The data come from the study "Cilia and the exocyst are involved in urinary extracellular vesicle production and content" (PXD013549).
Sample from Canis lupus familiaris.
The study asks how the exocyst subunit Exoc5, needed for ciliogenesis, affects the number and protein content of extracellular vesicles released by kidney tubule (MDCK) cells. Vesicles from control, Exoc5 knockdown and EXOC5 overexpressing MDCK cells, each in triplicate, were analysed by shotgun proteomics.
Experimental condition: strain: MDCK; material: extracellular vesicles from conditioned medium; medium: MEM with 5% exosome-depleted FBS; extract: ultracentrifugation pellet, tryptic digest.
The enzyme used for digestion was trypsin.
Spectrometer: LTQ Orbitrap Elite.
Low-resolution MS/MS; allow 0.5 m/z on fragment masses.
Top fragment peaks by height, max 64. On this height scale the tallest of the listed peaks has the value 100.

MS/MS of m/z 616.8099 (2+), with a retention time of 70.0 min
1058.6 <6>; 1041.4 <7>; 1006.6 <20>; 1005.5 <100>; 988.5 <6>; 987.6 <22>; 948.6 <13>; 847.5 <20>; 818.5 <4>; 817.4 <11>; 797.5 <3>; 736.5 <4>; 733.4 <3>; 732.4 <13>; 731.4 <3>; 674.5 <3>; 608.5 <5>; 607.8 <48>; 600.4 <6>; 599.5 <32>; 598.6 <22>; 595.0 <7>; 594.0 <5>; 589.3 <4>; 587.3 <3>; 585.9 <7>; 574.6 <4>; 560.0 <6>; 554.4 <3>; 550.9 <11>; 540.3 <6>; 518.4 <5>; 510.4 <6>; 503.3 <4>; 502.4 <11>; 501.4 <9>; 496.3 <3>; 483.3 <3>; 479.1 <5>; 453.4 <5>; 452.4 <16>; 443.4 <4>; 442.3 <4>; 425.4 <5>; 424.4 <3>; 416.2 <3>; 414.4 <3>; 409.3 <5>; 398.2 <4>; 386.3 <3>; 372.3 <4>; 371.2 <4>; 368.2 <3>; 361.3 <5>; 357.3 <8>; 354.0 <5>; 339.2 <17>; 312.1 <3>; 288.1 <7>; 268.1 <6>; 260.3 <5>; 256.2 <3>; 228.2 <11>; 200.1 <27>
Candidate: (+57.02)-GLGTDDDTLIR (confidence 80%)
Fragment assignments: 200.1 [a2], 228.2 [b2], 288.1 [y2], 368.2 [b4-18], 386.3 [b4], 483.3 [b5-18], 501.4 [b5], 502.4 [y4], 550.9 [y10-18(2+)], 607.8 [precursor-18(2+)], 731.4 [b7], 732.4 [y6], 733.4 [y6 isotope], 847.5 [y7], 948.6 [y8], 987.6 [y9-18], 1005.5 [y9], 1006.6 [y9 isotope], 1058.6 [b10]